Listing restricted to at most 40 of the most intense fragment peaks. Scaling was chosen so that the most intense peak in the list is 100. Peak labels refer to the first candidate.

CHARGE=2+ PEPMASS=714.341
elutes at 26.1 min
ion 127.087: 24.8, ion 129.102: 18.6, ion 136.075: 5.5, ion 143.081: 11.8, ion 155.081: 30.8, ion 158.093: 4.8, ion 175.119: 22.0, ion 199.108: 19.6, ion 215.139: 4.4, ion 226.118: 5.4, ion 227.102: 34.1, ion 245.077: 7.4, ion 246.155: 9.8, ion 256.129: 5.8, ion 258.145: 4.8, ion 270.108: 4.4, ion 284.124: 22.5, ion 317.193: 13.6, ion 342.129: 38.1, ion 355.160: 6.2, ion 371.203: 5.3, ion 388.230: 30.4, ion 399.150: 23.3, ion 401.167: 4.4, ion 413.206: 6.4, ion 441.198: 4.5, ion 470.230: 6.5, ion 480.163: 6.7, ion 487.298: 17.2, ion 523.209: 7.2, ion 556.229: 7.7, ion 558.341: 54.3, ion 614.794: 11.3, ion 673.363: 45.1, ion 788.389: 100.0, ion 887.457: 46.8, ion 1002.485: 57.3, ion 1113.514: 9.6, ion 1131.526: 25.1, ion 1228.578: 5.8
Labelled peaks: 175.12: y1 +R; 246.16: y2 +A; 317.19: y3 +A; 388.23: y4 +A; 487.30: y5 +V; 558.34: y6 +A; 673.36: y7 +D; 788.39: y8 +D; 887.46: y9 +V; 1002.49: y10 +D; 1131.53: y11 +E; 1228.58: y12 +P; 614.79: y12++; 143.08: b2 +AA; 158.09: y1-NH3; 371.20: y4-NH3; 1113.51: y11-H2O; 523.21: b6-H2O; 127.09: int GP-CO; 155.08: int GP; 199.11: int PE-CO; 226.12: int AGP; 227.10: int PE; 245.08: int ED; 284.12: int GPE; 342.13: int PED; 355.16: int AGPE; 399.15: int GPED; 401.17: int VDDA; 441.20: int PEDV
Proposed sequence: AAGPEDVDDAVAAAR
Reliability: 0.99
Chemical formula: C58H94N18O24 | Calculated monoisotopic mass: 1426.6688 Da | Explained intensity: 91% | Bond coverage: 13 of 14 | Precursor neutral mass: 1426.667 Da | Cleavage: one end was not made by the enzyme

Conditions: The sample: organism: Alternaria alternata; material: resting conidia. Peptides were produced with trypsin as the protease. For these measurements the instrument was Q Exactive.